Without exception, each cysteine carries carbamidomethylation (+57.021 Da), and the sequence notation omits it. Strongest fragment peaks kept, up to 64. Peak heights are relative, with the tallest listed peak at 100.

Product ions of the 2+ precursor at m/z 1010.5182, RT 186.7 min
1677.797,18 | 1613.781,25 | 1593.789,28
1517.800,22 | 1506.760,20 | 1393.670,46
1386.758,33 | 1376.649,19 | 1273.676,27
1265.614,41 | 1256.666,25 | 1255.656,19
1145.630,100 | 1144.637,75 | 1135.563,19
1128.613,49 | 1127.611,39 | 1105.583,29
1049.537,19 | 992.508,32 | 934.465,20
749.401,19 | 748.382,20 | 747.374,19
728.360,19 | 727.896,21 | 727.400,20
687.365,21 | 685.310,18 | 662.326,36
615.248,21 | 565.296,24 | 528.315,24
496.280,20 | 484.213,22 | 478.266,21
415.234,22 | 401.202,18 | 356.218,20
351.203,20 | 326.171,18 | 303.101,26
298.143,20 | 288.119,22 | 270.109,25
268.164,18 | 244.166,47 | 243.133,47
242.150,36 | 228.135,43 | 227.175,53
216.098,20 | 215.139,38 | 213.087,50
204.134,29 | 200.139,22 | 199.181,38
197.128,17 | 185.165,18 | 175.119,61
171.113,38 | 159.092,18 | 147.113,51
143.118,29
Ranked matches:
#1 LELASLQCLNEALTSTTR: 0.99
Elemental formula: C84H146N24O31S; Monoisotopic mass: 2019.0307 Da; Error: -4.4 ppm; Bonds covered: 10 of 17; Protein match: DnaJ homolog subfamily C member 2 (DNAJC2, H0YX58); Location: 388-405; Stretches of unproven order: L1-E2, N10-L13, T14-T17
Peak identities: 175.119: y1+, 215.139: a2+, 243.133: b2+, 356.218: b3+, 401.202: int(ELAS), 496.280: b5-H2O+, 565.296: y5+, 992.508: y9+, 1105.583: y10+, 1265.614: y11+, 1376.649: y12-NH3+, 1393.670: y12+, 1506.760: y13+, 1593.789: y14+

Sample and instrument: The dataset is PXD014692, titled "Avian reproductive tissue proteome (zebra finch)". The sample was taken from Taeniopygia guttata. The sample: run type: fraction series; extract: RIPA buffer protein extract, SDS-PAGE in-gel tryptic digest. Proteins were subjected to digestion with trypsin. For these measurements the instrument was Q Exactive and fragmentation was done by HCD.